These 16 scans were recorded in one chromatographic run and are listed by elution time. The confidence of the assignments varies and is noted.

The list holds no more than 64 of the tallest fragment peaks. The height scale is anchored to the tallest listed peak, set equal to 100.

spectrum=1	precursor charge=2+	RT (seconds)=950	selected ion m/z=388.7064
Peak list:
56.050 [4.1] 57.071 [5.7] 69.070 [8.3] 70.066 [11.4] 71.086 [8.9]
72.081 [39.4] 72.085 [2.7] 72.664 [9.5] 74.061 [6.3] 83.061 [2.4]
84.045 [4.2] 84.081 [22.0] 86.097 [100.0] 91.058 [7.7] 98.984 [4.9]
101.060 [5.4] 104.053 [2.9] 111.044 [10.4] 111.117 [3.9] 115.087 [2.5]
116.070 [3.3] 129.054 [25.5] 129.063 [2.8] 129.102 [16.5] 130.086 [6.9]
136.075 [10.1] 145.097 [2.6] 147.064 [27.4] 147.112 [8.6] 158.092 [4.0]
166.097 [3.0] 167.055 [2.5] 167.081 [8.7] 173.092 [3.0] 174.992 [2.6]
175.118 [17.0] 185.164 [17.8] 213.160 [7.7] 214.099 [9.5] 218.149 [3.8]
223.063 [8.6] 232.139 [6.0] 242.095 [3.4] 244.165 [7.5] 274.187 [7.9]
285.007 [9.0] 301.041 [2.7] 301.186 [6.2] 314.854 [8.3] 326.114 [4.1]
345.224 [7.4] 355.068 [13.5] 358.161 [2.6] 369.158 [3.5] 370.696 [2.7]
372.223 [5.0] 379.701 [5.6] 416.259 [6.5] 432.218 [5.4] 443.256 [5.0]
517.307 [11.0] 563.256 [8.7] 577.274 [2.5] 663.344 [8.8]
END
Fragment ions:
- 175.118: y1
- 232.139: y2
- 345.224: y3
- 416.259: y4
- 517.307: y5
- 158.092: y1-NH3
- 242.095: b2-H2O
- 379.701: precursor-H2O 2+
- 74.061: immonium T
- 84.045: immonium Q-NH3
- 86.097: immonium L/I
- 104.053: immonium M
Proposed peptide: QMTALGR [secure]
Probably mixed in: IGYAAGPK, charge 2, m/z 388.72; its peaks: y1 147.112, y2 244.165, y3 301.186, y4 372.223, y5 443.256, y7 663.344

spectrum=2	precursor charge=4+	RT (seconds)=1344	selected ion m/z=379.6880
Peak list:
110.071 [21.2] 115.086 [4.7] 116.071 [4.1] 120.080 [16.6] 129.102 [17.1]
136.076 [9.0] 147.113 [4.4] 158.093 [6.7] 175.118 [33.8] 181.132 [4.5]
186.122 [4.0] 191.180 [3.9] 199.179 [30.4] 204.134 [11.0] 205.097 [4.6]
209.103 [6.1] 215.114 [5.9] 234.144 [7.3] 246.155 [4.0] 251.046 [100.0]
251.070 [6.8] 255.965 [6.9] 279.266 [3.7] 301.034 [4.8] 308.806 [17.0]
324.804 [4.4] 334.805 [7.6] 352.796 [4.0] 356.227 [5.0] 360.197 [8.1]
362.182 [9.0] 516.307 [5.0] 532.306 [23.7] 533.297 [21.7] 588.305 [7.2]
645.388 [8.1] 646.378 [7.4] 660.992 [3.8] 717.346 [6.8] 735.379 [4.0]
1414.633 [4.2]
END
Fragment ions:
- 175.118: y1
- 360.197: y3
- 588.305: y5
- 717.346: y6
- 158.093: y1-NH3
- 110.071: immonium H
- 120.080: immonium F
Proposed peptide: KSPMFAHEVEGQR [probable]

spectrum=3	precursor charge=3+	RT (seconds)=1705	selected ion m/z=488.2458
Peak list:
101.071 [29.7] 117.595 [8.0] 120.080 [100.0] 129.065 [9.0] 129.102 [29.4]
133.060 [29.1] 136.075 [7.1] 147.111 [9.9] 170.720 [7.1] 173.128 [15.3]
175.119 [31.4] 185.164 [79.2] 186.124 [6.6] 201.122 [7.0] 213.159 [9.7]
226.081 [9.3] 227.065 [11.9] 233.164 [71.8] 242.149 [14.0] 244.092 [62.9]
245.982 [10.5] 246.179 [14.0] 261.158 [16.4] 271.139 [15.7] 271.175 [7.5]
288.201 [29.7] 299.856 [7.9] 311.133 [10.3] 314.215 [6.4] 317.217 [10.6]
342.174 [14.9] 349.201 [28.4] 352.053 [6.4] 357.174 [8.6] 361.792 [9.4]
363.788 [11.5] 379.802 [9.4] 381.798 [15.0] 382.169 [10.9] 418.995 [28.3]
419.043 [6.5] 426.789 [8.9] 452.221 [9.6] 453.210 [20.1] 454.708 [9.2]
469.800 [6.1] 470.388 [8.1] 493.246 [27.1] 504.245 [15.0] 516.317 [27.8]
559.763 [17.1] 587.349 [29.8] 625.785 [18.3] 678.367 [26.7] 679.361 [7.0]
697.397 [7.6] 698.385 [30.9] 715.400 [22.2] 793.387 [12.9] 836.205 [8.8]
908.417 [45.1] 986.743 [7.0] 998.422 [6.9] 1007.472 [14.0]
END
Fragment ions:
- 175.119: y1
- 493.246: y4
- 678.367: y6
- 793.387: y7
- 908.417: y8
- 454.708: y8 2+
- 1007.472: y9
- 504.245: y9 2+
- 625.785: y11 2+
- 213.159: b2
- 559.763: y10-NH3 2+
- 185.164: a2
- 357.174: int. IDQ
- 101.071: immonium Q
- 120.080: immonium F
Proposed peptide: VIDQVDDGKGNFR [secure]

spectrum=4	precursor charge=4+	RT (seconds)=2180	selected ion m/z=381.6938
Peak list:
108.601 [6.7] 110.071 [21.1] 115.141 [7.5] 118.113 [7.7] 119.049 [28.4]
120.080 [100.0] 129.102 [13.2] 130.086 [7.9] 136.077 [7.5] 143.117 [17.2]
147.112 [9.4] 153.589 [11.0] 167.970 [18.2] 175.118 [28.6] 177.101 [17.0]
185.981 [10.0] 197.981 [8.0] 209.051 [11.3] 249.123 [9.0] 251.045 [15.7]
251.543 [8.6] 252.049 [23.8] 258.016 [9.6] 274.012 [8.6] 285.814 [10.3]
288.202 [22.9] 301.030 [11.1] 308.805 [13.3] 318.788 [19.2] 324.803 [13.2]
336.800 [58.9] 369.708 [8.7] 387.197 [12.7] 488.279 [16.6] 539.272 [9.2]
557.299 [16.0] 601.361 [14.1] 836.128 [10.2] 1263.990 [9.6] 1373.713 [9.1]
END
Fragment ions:
- 175.118: y1
- 288.202: y2
- 488.279: y4
- 601.361: y5
- 539.272: y9 2+
- 249.123: a2
- 110.071: immonium H
- 120.080: immonium F
Proposed peptide: FEAVSDHHLAEIR [probable]

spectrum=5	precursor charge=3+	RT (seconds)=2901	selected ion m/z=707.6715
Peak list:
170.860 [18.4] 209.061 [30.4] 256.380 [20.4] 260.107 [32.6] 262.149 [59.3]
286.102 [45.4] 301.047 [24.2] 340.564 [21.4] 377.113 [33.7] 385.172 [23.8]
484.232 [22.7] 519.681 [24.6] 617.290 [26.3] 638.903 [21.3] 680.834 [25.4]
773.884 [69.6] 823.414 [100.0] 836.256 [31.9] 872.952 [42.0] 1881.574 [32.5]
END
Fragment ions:
- 262.149: y2
- 617.290: y5
- 680.834: y12 2+
- 773.884: y14 2+
- 823.414: y15 2+
- 872.952: y16 2+
- 377.113: b3
- 260.107: int. C[Carbamidomethyl]V
Proposed peptide: SEC[Carbamidomethyl]VVSVTGQVMARPEESR [probable]

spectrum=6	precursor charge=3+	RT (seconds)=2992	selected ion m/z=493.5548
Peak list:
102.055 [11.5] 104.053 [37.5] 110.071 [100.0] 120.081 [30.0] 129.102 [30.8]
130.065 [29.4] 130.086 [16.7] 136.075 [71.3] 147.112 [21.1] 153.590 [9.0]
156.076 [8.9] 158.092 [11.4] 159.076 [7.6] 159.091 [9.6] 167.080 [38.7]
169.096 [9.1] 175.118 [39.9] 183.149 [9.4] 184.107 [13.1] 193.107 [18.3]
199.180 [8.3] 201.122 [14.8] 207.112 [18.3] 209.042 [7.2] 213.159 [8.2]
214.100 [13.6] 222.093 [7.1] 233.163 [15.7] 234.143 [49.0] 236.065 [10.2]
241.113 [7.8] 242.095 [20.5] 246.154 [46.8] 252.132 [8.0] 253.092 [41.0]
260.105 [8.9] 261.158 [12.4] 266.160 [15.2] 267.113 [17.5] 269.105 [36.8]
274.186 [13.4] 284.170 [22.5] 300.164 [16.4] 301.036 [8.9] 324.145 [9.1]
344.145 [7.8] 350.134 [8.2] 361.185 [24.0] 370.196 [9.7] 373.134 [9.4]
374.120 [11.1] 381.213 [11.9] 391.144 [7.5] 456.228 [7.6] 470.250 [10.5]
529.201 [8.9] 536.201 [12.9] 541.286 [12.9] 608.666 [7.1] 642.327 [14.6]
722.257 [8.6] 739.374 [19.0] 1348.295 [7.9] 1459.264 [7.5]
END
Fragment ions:
- 147.112: y1
- 284.170: y2
- 470.250: y3
- 541.286: y4
- 642.327: y5
- 370.196: y6 2+
- 260.105: b2
- 391.144: b3
- 129.102: y1-H2O
- 130.086: y1-NH3
- 266.160: y2-H2O
- 242.095: b2-H2O
- 373.134: b3-H2O
- 374.120: b3-NH3
- 536.201: b4-H2O
- 722.257: b6-H2O
- 350.134: int. YAD
- 104.053: immonium M
- 110.071: immonium H
- 136.075: immonium Y
- 159.091: immonium W
Proposed peptide: QMMYADPTAWHK [secure]

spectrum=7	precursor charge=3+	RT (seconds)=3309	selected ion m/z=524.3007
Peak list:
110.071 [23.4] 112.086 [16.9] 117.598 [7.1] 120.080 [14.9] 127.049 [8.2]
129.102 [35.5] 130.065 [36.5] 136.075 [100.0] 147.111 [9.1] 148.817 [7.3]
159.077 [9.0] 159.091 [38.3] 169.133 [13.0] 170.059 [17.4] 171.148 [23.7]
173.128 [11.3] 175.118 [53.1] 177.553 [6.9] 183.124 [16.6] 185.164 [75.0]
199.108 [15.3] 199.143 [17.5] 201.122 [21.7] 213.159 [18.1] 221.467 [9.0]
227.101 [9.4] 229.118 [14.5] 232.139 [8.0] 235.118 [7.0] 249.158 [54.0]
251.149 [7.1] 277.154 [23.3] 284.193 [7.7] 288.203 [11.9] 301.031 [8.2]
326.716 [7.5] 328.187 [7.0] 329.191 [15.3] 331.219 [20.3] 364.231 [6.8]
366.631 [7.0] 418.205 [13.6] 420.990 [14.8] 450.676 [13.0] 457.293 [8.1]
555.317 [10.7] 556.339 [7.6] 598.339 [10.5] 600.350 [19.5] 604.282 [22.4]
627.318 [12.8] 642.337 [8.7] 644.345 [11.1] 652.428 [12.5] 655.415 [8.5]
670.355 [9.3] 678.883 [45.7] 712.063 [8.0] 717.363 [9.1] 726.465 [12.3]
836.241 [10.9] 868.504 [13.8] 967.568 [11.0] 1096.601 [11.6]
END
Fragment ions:
- 175.118: y1
- 652.428: y5
- 326.716: y5 2+
- 868.504: y7
- 967.568: y8
- 1096.601: y9
- 598.339: y10 2+
- 277.154: b2
- 249.158: a2
- 328.187: int. VVE
- 110.071: immonium H
- 112.086: immonium R-NH3
- 136.075: immonium Y
Proposed peptide: YLVVEVTDHLVKR [secure]

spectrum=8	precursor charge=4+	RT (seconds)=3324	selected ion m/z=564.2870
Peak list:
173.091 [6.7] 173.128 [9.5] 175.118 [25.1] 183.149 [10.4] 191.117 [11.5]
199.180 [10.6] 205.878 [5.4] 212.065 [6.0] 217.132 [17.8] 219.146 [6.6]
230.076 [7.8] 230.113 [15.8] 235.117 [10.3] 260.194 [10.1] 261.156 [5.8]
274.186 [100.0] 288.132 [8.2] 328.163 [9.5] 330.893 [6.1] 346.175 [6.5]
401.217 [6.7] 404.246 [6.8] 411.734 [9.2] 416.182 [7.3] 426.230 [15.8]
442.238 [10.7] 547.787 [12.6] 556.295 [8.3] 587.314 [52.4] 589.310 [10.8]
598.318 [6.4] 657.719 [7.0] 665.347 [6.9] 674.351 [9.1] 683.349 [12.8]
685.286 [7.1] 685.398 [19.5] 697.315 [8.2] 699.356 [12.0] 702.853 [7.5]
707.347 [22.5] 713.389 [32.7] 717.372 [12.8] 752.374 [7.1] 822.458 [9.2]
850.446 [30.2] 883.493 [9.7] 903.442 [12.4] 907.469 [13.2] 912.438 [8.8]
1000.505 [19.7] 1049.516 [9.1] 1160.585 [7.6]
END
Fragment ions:
- 175.118: y1
- 274.186: y2
- 587.314: y5
- 702.853: y12 2+
- 442.238: b4
- 713.389: b7
- 850.446: b8
- 547.787: b10 2+
- 598.318: b11 2+
- 707.347: y6-NH3
- 589.310: b11-H2O 2+
- 683.349: b13-H2O 2+
- 685.398: a7
- 822.458: a8
- 235.117: int. HP
- 328.163: int. PFT-H2O
- 346.175: int. PFT
Proposed peptide: GRLDLSAHPFTTSFHPTDVR [probable]

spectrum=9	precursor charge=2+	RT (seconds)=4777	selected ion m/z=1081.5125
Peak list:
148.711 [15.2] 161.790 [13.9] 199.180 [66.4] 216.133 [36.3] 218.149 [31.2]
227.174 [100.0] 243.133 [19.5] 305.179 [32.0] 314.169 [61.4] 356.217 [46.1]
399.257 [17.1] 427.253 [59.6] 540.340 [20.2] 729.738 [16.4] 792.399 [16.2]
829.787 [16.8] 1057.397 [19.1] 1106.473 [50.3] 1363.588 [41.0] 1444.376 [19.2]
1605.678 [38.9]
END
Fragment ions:
- 218.149: y2
- 305.179: y3
- 1106.473: y9
- 1363.588: y11
- 227.174: b2
- 356.217: b3
- 427.253: b4
- 540.340: b5
- 1605.678: y13-NH3
- 199.180: a2
- 399.257: a4
- 216.133: int. SK
- 243.133: int. LE
- 314.169: int. LEA
Proposed peptide: ILEAIQMAWHEEYQDSKA [probable]

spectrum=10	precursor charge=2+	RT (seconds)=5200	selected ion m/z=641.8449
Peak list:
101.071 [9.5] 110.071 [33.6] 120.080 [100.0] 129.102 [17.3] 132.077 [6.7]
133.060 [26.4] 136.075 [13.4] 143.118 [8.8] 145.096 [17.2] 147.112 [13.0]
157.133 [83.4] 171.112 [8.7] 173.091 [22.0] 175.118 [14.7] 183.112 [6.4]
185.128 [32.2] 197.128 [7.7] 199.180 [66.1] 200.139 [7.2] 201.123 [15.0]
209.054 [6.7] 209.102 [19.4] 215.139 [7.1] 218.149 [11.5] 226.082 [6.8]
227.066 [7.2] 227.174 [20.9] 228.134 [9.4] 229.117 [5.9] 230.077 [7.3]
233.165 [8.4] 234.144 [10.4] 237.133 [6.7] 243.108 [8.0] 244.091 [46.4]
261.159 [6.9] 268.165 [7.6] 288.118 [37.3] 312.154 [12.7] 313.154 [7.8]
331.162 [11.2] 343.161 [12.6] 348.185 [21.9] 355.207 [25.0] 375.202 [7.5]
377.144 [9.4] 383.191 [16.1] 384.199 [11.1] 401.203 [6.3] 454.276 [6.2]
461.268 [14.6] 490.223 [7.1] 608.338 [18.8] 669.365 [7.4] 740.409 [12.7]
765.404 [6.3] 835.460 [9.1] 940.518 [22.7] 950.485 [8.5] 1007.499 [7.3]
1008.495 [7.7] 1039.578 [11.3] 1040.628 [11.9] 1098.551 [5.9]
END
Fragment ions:
- 147.112: y1
- 234.144: y2
- 348.185: y3
- 461.268: y4
- 608.338: y5
- 835.460: y7
- 950.485: y8
- 185.128: b2
- 129.102: y1-H2O
- 331.162: y3-NH3
- 157.133: a2
- 375.202: int. NLF
- 377.144: int. FDN
- 490.223: int. LFDN
- 120.080: immonium F
Proposed peptide: ALFDNLFLNSK selected as M+1 [probable]
Probably mixed in: DQVSLAYLFAR, charge 2, m/z 641.84; its peaks: y1 175.118, b2 244.091, b3 343.161, y5 669.365, y6 740.409, y8 940.518

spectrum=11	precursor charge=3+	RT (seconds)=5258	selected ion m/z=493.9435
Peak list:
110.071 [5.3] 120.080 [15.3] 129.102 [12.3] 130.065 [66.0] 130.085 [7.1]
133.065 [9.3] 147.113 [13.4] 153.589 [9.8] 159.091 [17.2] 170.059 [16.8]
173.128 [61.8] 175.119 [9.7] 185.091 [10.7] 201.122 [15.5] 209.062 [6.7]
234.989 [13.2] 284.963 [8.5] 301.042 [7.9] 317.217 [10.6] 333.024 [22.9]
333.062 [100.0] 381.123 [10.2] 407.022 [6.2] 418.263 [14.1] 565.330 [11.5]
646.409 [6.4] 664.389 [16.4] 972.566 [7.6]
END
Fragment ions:
- 147.113: y1
- 317.217: y3
- 418.263: y4
- 565.330: y5
- 201.122: b2
- 129.102: y1-H2O
- 130.085: y1-NH3
- 173.128: a2
- 120.080: immonium F
- 159.091: immonium W
Proposed peptide: SITTQWVVFTGLK [probable]

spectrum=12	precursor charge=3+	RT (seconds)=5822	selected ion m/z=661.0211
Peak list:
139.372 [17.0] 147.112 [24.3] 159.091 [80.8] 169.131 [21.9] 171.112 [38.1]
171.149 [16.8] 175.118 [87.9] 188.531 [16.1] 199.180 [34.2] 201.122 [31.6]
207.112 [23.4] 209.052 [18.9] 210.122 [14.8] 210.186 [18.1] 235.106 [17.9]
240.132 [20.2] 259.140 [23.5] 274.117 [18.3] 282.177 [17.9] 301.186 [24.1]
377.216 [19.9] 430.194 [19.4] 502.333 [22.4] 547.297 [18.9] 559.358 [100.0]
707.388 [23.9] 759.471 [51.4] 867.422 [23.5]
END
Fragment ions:
- 175.118: y1
- 502.333: y4
- 559.358: y5
- 759.471: y7
- 171.112: b2
- 259.140: y2-NH3
- 240.132: b3-H2O
- 201.122: int. LS
- 207.112: int. SF-CO
- 235.106: int. SF
Proposed peptide: IGSFLSGGIDSSTVTGLLTR [probable]

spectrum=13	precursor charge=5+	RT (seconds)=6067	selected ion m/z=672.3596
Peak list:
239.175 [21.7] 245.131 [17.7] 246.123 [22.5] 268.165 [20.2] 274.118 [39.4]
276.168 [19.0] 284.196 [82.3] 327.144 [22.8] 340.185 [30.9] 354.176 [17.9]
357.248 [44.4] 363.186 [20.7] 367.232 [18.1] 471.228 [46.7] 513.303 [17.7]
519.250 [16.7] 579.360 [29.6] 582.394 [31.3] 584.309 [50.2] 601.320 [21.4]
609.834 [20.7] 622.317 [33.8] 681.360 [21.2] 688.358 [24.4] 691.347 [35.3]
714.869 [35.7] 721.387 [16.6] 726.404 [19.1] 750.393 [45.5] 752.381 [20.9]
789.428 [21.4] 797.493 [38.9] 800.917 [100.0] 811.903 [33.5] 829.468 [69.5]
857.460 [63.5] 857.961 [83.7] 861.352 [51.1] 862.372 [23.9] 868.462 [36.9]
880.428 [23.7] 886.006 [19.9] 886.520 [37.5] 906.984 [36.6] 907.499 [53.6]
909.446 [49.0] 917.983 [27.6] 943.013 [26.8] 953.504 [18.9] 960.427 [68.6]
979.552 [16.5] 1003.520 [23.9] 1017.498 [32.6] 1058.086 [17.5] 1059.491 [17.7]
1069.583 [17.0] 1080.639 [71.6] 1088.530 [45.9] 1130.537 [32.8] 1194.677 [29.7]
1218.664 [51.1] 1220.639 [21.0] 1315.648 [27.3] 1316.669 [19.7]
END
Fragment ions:
- 357.248: y3
- 582.394: y5
- 797.493: y7
- 1080.639: y10
- 1194.677: y11
- 829.468: y15 2+
- 886.006: y16 2+
- 1058.086: y19 2+
- 861.352: b7
- 960.427: b8
- 1059.491: b9
- 1130.537: b10
- 622.317: b11 2+
- 284.196: int. VAL
Proposed peptide: DLMEEKDVVALASWLSTFKNPSVNTPKPIK [probable]

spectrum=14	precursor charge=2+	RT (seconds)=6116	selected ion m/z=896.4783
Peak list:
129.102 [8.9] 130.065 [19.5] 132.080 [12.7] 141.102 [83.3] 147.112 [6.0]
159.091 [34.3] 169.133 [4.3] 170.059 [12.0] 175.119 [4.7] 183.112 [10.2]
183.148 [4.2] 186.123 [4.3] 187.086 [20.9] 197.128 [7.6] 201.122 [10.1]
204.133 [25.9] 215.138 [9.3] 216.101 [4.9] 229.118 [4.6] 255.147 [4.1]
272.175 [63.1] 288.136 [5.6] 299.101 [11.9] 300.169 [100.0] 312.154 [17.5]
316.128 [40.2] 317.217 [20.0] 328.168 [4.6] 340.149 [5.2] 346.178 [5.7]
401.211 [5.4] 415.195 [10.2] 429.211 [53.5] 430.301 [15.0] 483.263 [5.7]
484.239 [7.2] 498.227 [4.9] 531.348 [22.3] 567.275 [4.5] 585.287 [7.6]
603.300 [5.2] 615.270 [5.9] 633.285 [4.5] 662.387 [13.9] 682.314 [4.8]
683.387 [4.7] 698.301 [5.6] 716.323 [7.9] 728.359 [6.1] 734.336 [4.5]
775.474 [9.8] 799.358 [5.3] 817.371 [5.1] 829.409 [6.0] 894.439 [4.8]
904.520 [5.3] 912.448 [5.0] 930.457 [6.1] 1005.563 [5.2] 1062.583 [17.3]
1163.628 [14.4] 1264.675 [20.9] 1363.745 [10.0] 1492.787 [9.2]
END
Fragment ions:
- 147.112: y1
- 204.133: y2
- 317.217: y3
- 430.301: y4
- 531.348: y5
- 662.387: y6
- 775.474: y7
- 904.520: y8
- 1005.563: y9
- 1062.583: y10
- 1163.628: y11
- 1264.675: y12
- 1363.745: y13
- 1492.787: y14
- 300.169: b2
- 429.211: b3
- 129.102: y1-H2O
- 186.123: y2-H2O
- 272.175: a2
- 183.112: int. VT-H2O
- 197.128: int. TL-H2O
- 201.122: int. VT
- 215.138: int. TL
- 229.118: int. EV
- 316.128: int. WE
- 328.168: int. LMT-H2O
- 346.178: int. LMT
- 415.195: int. WEV
- 159.091: immonium W
Proposed peptide: IWEVTTGTELMTLLGK [secure]

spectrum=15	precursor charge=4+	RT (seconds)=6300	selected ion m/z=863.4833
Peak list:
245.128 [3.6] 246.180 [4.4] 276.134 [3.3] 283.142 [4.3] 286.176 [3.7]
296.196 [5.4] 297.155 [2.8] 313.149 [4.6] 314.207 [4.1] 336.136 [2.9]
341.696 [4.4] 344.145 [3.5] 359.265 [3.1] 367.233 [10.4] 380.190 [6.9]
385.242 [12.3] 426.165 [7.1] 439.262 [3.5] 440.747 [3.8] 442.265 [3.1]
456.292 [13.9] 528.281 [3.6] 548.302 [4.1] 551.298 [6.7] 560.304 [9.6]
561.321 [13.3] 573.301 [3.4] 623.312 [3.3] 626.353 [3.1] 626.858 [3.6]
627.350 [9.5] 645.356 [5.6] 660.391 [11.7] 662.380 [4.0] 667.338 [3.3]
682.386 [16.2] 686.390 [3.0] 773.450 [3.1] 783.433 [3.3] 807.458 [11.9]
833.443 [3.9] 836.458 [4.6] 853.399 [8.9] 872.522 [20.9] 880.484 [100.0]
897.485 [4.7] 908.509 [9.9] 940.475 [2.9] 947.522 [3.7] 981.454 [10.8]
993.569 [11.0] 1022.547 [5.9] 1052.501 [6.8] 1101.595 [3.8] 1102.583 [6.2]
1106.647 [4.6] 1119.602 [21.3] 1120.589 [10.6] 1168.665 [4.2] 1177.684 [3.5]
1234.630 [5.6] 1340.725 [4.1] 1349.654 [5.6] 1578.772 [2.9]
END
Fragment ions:
- 456.292: y4
- 682.386: y6
- 341.696: y6 2+
- 783.433: y7
- 880.484: y8
- 440.747: y8 2+
- 993.569: y9
- 1106.647: y10
- 1177.684: y11
- 773.450: b7
- 872.522: b8
- 1168.665: b12
- 439.262: y4-NH3
- 626.353: b13-H2O 2+
- 897.485: b19-H2O 2+
- 947.522: b20-NH3 2+
- 245.128: int. PF
- 296.196: int. LTV-H2O
- 297.155: int. PAGA
- 314.207: int. LTV
- 645.356: int. PFSLTV
- 626.858: b13-H2O 2+ isotope
Proposed peptide: KVPFSLTVPAGATAATVEAVLSYALIPTPEPALR [probable]

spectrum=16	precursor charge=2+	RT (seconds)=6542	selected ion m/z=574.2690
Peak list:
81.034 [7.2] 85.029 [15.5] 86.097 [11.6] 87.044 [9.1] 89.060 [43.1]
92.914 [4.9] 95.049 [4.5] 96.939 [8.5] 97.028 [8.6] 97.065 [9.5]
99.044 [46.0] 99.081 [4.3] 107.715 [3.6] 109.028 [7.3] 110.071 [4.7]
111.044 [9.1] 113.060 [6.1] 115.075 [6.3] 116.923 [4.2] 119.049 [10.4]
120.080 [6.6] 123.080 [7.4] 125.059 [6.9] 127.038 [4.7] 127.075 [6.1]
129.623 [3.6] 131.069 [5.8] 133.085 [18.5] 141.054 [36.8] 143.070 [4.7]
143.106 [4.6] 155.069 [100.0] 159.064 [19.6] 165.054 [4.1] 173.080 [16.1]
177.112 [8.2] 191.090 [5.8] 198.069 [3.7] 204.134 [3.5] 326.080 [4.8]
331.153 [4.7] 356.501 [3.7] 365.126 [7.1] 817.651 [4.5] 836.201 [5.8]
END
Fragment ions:
- 204.134: y2
- 86.097: immonium L/I
- 110.071: immonium H
- 120.080: immonium F
Proposed peptide: AEC[Carbamidomethyl]FHWLGK [uncertain]

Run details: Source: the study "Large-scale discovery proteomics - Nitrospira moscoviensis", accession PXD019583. This sample is of Nitrospira moscoviensis origin. The sample: run type: fraction series; strain: M-1; genome: NZ_CP011801.1; material: cells; medium: NOB mineral salts medium with nitrite; setting: membrane bioreactor, steady state; extract: soluble protein fraction, high pH reversed-phase fractionated; fraction: high pH fraction 8. The proteins were cleaved with trypsin. These spectra were measured on Q Exactive.